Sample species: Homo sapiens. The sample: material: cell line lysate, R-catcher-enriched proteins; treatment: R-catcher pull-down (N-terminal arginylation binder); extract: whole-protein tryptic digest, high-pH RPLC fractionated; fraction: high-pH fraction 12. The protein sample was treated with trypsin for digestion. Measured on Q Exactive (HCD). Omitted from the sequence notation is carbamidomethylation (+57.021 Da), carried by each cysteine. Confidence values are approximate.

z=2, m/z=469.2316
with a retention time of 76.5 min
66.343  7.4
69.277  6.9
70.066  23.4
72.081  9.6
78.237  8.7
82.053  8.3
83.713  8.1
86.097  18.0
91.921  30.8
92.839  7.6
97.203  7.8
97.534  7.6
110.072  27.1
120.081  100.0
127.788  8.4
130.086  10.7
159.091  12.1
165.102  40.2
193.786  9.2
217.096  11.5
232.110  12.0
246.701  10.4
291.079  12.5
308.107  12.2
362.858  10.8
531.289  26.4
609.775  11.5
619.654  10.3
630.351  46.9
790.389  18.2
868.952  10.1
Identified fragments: 72.081 [imm V], 86.097 [imm L/I], 120.081 [imm F], 308.107 [b2], 531.289 [y4], 630.351 [y5], 790.389 [y6]
Proposed sequence: FCVENIR [0.95]
PTMs: only the fixed ones
Elemental formula: C40H64N12O12S
Calculated monoisotopic mass: 936.4487 Da
Intensity explained: 42%
Backbone bonds with an ion: 3 of 6
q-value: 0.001
Observed mass: 936.449 Da
Stretches of unproven order: E4-R7